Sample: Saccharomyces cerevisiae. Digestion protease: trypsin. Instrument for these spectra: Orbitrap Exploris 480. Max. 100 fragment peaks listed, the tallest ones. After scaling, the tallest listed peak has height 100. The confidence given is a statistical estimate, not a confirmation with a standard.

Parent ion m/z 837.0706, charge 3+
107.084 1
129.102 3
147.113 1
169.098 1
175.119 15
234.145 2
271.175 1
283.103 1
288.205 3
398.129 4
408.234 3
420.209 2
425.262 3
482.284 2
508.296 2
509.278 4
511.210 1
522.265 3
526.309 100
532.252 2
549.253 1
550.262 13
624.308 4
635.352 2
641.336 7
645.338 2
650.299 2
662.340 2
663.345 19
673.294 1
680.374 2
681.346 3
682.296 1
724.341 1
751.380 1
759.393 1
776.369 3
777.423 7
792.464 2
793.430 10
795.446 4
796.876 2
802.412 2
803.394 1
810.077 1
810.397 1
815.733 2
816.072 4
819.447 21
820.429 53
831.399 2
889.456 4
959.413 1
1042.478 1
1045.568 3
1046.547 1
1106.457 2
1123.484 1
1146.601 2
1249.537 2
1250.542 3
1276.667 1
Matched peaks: [(147.113, "y1 +K"), (234.145, "y2 +S"), (420.209, "y4 +GE"), (549.253, "y5 +E"), (662.340, "y6 +L"), (776.369, "y7 +N"), (889.456, "y8 +I"), (1045.568, "y10 +GV"), (1146.601, "y11 +T"), (283.103, "b3 +(-18.01)-EGN"), (398.129, "b4 +D"), (511.210, "b5 +L"), (959.413, "b8 +YRE"), (1106.457, "b9 +M(+15.99)"), (682.296, "b11 2+ +KE"), (129.102, "y1-H2O"), (673.294, "b11-H2O 2+"), (815.733, "p-CH4SO 3+"), (831.399, "p-NH3 3+"), (816.072, "p-CH4SO 3+ isotope")]
Best hit: (-18.01)-EGNDLYREM(+15.99)KETGVINLEGESK
Reliability: 0.35
Runners-up: something else - 0.65
Neutral mass: 2508.190 Da